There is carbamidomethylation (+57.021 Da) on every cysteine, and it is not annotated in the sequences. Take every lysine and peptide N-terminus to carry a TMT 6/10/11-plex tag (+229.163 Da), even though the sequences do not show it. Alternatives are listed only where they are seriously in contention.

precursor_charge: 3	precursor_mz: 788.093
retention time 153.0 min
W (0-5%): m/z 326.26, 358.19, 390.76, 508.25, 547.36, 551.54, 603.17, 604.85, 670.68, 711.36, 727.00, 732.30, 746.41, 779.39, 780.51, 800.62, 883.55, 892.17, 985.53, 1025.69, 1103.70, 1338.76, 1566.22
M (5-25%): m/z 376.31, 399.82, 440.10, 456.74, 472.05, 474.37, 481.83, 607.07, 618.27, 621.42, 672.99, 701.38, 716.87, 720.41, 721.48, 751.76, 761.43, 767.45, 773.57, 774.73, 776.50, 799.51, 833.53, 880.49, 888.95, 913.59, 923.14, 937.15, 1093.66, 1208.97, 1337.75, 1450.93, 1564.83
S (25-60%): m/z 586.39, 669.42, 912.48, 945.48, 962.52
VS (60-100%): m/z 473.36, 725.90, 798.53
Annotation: 376.31: y(1), 473.36: y(2), 586.39: y(3), 798.53: y(5), 399.82: y(5)(2+), 912.48: y(6), 456.74: y(6)(2+), 1025.69: y(7), 508.25: b(2), 621.42: b(3), 720.41: b(4), 833.53: b(5), 962.52: b(6), 1093.66: b(7), 604.85: b(8)(2+), 1337.75: b(9), 669.42: b(9)(2+), 1450.93: b(10), 725.90: b(10)(2+), 1564.83: b(11), 888.95: b(13)(2+), 945.48: b(14)(2+), 716.87: b(10)-18(2+), 474.37: y(2) M+1, 721.48: b(4) M+1, 799.51: y(5) M+1, 913.59: y(6) M+1, 1338.76: b(9) M+1
Best match: YDIVLEMDEINPDLPK
Certainty: 99%
Modifications: only the fixed ones; Backbone bonds with an ion: 13 of 15; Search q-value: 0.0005; Protein's organism: Paratrimastix pyriformis; Precursor neutral mass: 2361.257 Da; Specificity: one end was not made by the enzyme; Order not fixed by the main ion series: Y1-D2, P12-D13

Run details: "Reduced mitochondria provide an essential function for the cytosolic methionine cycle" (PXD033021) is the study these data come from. Biological source: Paratrimastix pyriformis. Experimental condition: material: cells; tmt channels: differential centrifugation subcellular fractions (LOPIT). Digestion protease: trypsin. Data were collected with CID fragmentation on Orbitrap Fusion. The fragment scans are low resolution (about ±0.5 m/z).